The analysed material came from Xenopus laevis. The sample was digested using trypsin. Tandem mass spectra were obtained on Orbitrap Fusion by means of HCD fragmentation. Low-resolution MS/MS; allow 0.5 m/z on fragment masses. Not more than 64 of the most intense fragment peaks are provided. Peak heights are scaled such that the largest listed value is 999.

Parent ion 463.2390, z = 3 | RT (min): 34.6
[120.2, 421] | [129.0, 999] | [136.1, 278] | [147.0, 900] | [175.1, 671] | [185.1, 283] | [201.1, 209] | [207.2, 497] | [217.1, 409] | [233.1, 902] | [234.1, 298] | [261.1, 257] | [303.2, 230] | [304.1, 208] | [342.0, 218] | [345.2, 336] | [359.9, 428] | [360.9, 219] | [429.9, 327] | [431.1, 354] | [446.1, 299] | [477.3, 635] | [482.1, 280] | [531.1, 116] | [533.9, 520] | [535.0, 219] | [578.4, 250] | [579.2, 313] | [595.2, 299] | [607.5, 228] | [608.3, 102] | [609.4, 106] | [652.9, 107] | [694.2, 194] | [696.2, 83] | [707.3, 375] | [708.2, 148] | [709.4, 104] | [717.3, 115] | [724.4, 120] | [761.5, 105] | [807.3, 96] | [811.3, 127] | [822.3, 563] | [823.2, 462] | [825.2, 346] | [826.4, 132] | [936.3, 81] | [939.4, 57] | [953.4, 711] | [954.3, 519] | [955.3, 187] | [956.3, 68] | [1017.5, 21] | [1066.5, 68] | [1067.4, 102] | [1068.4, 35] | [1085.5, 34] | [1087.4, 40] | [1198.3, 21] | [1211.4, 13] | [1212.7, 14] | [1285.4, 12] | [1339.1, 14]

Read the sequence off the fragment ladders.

For precursor m/z 463.2390 and charge 3+: neutral mass 1386.695 Da.

The y-ion series, read from the C-terminus, with a start of 19.018 (water plus a proton):
y1 147.0: +128.0 = K/Q
y2 303.2: +156.2 = R
y3 431.1: +127.9 = K/Q
y4 578.4: +147.3 = F
y5 707.3: +128.9 = E
y6 822.3: +115.0 = D
y7 953.4: +131.1 = M
y8 1066.5: +113.1 = L/I
Subtracting the last y ion from MH+: 321.2 = a gap, left open

The b series is read from the N-terminus and starts from a proton (1.007):
b2 175.1: +174.1 = perhaps A + C, or S + S (order unknown)
b(n) 1085.5: +910.4 = a gap, left open
From the last b ion up to MH+ less water: 284.2 = perhaps F + H, or H + M(+15.99), or K/Q + R (order unknown)

Joining the ladders at b 175.1 and y 1066.5: 147.1 = F

Combined: {174.1}FLMDEF(K/Q)R(K/Q). These steps give only the mass of each gap. L = Leu or Ile.

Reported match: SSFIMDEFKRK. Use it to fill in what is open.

- SS: calculated 174.064, observed 174.1
Its calculated mass is 1386.697 Da, and the precursor gives 1386.695.

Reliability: 0.99
Assigned peaks: 147.0 = y(1) | 303.2 = y(2) | 431.1 = y(3) | 578.4 = y(4) | 707.3 = y(5) | 822.3 = y(6) | 953.4 = y(7) | 477.3 = y(7)^2+ | 1066.5 = y(8) | 533.9 = y(8)^2+ | 607.5 = y(9)^2+ | 175.1 = b(2) | 1085.5 = b(9) | 129.0 = y(1)-H2O | 936.3 = y(7)-NH3 | 939.4 = b(8)-H2O | 1067.4 = b(9)-H2O | 120.2 = imm F | 708.2 = y(5) isotope | 954.3 = y(7) isotope | 1068.4 = b(9)-H2O isotope